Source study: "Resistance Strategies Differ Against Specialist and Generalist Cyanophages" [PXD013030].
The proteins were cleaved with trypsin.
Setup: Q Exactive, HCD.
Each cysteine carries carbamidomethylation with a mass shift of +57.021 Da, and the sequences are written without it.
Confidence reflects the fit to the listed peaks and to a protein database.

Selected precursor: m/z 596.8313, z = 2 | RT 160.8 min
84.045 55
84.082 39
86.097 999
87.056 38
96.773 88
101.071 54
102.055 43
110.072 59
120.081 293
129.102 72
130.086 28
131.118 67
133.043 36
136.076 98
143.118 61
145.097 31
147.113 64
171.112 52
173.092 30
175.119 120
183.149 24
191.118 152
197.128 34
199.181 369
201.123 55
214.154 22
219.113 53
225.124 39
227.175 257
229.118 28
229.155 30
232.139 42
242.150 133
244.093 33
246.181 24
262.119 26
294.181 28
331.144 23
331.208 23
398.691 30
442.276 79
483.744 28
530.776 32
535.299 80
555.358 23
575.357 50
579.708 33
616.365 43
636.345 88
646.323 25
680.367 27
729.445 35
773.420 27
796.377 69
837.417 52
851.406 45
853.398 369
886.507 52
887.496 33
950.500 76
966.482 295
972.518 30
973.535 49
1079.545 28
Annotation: 86.097: imm. L/I | 120.081: imm. F | 133.043: imm. C(cam) | 143.118: int. LG-CO | 171.112: int. LG | 175.119: y1 | 199.181: a2 | 227.175: b2 | 232.139: y2 | 331.144: int. LGC | 331.208: y3 | 398.691: y7^2 | 483.744: y9^2 | 535.299: y5 | 636.345: y6 | 796.377: y7 | 853.398: y8 | 966.482: y9
Candidate peptides:
- LLLGCTGFVGR (0.99)
Modified residues: only the fixed ones
Elemental formula: C53H89N15O14S
Precursor error: +3.9 ppm
Explained intensity: 60%
Precursor neutral mass: 1191.648 Da
Specificity: one end was not made by the enzyme
Order taken from the database: G7-F8